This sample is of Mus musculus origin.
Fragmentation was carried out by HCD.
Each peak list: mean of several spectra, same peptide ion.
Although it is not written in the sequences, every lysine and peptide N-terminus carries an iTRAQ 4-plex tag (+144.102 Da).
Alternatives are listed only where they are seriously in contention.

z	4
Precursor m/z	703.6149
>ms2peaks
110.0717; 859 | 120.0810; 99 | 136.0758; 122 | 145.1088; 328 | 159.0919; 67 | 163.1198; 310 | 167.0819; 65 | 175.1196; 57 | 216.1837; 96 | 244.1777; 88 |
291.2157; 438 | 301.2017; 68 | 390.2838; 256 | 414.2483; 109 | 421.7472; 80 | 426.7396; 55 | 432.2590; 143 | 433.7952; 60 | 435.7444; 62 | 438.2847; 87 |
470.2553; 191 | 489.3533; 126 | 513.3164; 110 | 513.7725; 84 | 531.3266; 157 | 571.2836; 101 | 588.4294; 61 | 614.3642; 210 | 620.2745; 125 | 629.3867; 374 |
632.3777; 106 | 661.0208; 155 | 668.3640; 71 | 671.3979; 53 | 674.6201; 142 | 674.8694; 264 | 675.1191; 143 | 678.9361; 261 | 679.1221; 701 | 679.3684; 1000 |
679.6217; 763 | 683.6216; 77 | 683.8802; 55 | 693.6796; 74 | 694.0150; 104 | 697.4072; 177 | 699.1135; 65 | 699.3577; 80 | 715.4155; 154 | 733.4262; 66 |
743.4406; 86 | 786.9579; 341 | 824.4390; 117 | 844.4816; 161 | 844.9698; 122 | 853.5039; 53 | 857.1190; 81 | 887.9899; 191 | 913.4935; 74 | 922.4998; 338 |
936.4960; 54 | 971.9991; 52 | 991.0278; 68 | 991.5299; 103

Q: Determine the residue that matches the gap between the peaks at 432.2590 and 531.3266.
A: The residue matching the gap of 99.0676 is valine (V), residue mass 99.0684.

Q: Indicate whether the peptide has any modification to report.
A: Modified: yes (phosphorylation on S8).

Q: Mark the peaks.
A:
m/z 110.0717: Imm-H
m/z 145.1088: tag ion
m/z 216.1837: a(1)
m/z 244.1777: b(1)
m/z 291.2157: y(1)
m/z 390.2838: y(2)
m/z 414.2483: b(3)-H2O
m/z 426.7396: b(7)-H2O^2+
m/z 432.2590: b(3)
m/z 435.7444: b(7)^2+
m/z 470.2553: b(8)-H3PO4^2+
m/z 489.3533: y(3)
m/z 513.3164: b(4)-H2O
m/z 513.7725: b(9)-H3PO4^2+
m/z 531.3266: b(4)
m/z 571.2836: b(10)-H3PO4^2+
m/z 588.4294: y(4)
m/z 614.3642: b(5)-H2O
m/z 620.2745: b(10)^2+
m/z 629.3867: y(10)^2+
m/z 632.3777: b(5)
m/z 679.1221: parent-H3PO4^4+
m/z 679.3684: parent-H3PO4^4+ isotope
m/z 679.6217: parent-H3PO4^4+ 2nd isotope
m/z 693.6796: y(17)^3+
m/z 694.0150: y(17)^3+ isotope
m/z 699.1135: parent-H2O^4+
m/z 699.3577: parent-NH3^4+
m/z 715.4155: b(6)-H2O
m/z 733.4262: b(6)
m/z 743.4406: y(12)^2+
m/z 786.9579: y(13)^2+
m/z 844.4816: y(14)^2+
m/z 844.9698: y(14)^2+ isotope
m/z 887.9899: y(15)^2+
m/z 922.4998: y(16)-H3PO4^2+
m/z 991.0278: y(17)-H3PO4^2+
m/z 991.5299: y(17)-H3PO4^2+ isotope

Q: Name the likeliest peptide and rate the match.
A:
#1 VSTVTTHS(+79.97)SDSEVPSRVTEVVVK (0.90)
#2 VSTVTTHSS(+79.97)DSEVPSRVTEVVVK (0.05)
The site of the modification is ambiguous.

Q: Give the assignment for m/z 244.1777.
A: The signal at m/z 244.1777 is annotated b(1): the first residue (V), charge 1+.

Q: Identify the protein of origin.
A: Clusterin (Clu, Q06890), residues 385 to 407.

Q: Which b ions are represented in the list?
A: b1, b3, b4, b5, b6, b7 and b10.

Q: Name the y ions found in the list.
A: y1, y2, y3, y4, y10, y12, y13, y14, y15 and y17.